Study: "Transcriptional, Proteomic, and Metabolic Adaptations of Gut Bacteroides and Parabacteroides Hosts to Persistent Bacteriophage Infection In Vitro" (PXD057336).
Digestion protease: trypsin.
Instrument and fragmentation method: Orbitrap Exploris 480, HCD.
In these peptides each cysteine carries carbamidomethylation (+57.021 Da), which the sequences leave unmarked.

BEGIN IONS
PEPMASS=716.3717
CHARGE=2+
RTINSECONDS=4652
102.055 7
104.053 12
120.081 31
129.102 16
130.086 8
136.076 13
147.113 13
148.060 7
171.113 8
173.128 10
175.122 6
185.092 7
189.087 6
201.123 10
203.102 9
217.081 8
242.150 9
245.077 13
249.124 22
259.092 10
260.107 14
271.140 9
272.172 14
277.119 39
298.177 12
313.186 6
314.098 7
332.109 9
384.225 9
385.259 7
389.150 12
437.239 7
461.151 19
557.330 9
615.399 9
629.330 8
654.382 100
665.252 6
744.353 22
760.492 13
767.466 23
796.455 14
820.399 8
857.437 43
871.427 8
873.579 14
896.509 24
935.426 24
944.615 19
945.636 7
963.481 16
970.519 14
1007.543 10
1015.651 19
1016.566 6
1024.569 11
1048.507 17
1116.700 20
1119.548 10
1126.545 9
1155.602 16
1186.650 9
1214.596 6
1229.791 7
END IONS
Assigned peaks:
102.055: imm. E
104.053: imm. M
120.081: imm. F
129.102: y1-18
130.086: y1-17
147.113: y1
201.123: y2-17
249.124: a2
277.119: b2
389.150: internal EMQ
437.239: internal ELPP
557.330: y5
654.382: y6
767.466: y7
896.509: y8
1007.543: y9-17
1024.569: y9
1155.602: y10
Best match: FEMQELPPEIAK
Estimated probability: 90%
Next best: -
Modifications: none | Monoisotopic mass: 1430.7116 Da | Precursor mass error: +12.1 ppm | Precursor neutral mass: 1430.729 Da | Order taken from the database: F1-E2, P8-A11